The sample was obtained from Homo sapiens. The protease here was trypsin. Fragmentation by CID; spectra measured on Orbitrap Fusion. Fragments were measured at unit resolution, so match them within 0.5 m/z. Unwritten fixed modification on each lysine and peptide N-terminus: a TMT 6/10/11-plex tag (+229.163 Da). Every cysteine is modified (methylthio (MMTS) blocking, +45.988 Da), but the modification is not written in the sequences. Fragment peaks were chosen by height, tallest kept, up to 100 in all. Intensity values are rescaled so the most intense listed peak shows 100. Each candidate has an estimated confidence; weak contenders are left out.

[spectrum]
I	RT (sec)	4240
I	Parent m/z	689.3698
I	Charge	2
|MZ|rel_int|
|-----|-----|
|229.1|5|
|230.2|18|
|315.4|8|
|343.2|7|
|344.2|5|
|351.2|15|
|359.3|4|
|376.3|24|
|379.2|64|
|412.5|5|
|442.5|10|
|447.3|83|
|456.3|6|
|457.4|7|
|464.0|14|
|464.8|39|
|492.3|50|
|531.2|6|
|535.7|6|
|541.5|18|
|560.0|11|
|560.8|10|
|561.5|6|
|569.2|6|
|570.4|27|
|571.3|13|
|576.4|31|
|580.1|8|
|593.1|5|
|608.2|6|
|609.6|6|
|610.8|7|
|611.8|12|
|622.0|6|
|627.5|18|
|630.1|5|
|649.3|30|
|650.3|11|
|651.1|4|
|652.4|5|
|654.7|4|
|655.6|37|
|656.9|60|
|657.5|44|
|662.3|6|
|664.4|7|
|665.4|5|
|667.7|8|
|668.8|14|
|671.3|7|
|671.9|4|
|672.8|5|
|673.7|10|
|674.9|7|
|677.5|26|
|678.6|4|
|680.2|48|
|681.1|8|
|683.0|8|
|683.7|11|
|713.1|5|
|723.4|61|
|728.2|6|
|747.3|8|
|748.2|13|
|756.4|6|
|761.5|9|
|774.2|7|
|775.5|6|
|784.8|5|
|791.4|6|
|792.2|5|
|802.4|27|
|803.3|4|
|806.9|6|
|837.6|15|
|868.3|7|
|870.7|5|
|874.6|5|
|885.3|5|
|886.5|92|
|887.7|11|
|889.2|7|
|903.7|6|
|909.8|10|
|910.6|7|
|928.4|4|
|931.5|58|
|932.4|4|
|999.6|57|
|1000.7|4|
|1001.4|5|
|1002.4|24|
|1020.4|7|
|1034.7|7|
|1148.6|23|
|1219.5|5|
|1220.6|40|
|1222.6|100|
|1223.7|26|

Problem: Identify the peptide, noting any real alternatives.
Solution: CIYFEAK
Est. probability: 99%

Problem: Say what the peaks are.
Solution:
886.5,y5
447.3,y2
379.2,b1
723.4,y4
931.5,b5
999.6,y6
492.3,b2
680.2,parent-H2O++
576.4,y3
802.4,b4
1002.4,b6
376.3,y1
627.5,a3
351.2,a1
359.3,y1-NH3
932.4,b5 isotope
803.3,b4 isotope
1000.7,y6 isotope

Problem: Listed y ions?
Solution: y1, y2, y3, y4, y5 and y6.

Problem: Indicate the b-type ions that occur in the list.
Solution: b1, b2, b4, b5 and b6.